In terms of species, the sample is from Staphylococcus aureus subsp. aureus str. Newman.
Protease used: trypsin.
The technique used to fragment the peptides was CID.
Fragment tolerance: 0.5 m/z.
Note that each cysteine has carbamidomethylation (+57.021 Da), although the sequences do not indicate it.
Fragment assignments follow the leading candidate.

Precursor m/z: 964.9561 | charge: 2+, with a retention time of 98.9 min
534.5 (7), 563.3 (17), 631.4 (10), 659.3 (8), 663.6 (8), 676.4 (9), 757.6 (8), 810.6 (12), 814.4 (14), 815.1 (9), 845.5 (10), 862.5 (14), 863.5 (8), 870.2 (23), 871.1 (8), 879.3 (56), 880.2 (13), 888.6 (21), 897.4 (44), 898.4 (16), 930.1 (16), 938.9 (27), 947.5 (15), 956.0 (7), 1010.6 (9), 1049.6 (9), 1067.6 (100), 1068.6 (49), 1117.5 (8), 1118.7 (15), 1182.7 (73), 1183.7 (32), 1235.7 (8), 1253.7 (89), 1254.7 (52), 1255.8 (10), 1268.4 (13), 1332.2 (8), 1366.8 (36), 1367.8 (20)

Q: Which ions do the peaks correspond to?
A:
534.5: y4
663.6: y5 +E
810.6: y6 +F
897.4: y7 +S
1010.6: y8 +L
1067.6: y9 +G
1182.7: y10 +D
1253.7: y11 +A
1366.8: y12 +I
757.6: y13²⁺ +F
879.3: y15²⁺ +EN
563.3: b5
676.4: b6 +I
862.5: b8 +AD
1049.6: y9-H2O
1235.7: y11-H2O
870.2: y15-H2O²⁺
659.3: b6-NH3
845.5: b8-NH3
956.0: precursor-H2O²⁺
863.5: b8 iso1
898.4: y7 iso1
1068.6: y9 iso1
1183.7: y10 iso1
1254.7: y11 iso1
1367.8: y12 iso1

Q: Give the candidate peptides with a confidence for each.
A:
1. GDENFIADGLSFEQMKK (prob. 99%)

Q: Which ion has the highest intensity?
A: The ion at m/z 1067.6 is y9, corresponding to the last 9 residues (GLSFEQMKK), charge 1+.

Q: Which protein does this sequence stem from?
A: Glycine--tRNA ligase (glyQS, A6QHA8), residues 112 to 128.

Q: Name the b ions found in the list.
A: b5, b6 and b8.

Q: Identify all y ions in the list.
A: y4, y5, y6, y7, y8, y9, y10, y11, y12, y13 and y15.